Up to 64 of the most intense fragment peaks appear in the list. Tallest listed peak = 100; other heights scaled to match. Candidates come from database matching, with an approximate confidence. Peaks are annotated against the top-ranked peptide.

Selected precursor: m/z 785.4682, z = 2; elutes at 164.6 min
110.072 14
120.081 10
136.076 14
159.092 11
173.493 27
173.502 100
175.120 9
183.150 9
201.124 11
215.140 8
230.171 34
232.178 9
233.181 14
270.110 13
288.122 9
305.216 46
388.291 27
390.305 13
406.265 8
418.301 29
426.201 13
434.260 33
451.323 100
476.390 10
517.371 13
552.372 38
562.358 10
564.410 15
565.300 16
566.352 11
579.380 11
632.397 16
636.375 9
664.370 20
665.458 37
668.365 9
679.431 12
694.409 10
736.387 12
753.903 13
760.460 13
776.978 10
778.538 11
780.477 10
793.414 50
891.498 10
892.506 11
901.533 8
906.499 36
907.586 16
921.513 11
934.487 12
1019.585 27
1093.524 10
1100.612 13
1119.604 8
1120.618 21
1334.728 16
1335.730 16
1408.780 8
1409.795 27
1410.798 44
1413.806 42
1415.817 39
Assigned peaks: 451.323 y1, 566.352 y2, 679.431 y3, 418.301 b1, 517.371 b2, 632.397 b3, 760.460 b4, 891.498 b5, 1119.604 b7, 921.513 y5-NH3, 390.305 a1, 305.216 tag ion
Candidates: {"[+304.2071]-LVDQMIDK[+304.2071]": "90%"}
PTMs: a TMTpro tag on the N-terminus and a TMTpro tag on K8
Calculated monoisotopic mass: 1568.9093 Da
Explained intensity: 22%
Measured neutral mass: 1568.922 Da
Order not shown by the fragments: none
Probable co-eluting peptide: [+304.2071]-EMVEIITK[+304.2071] [z=2] - 552.372 y2, 565.300 b2, 664.370 b3, 665.458 y3, 778.538 y4, 793.414 b4, 906.499 b5, 907.586 y5, 1019.585 b6

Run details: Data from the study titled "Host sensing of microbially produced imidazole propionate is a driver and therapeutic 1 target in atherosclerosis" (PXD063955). This sample is of Mus musculus origin. The protein sample was treated with trypsin for digestion. Mass spectrometer: Orbitrap Fusion. Fragmentation method: HCD.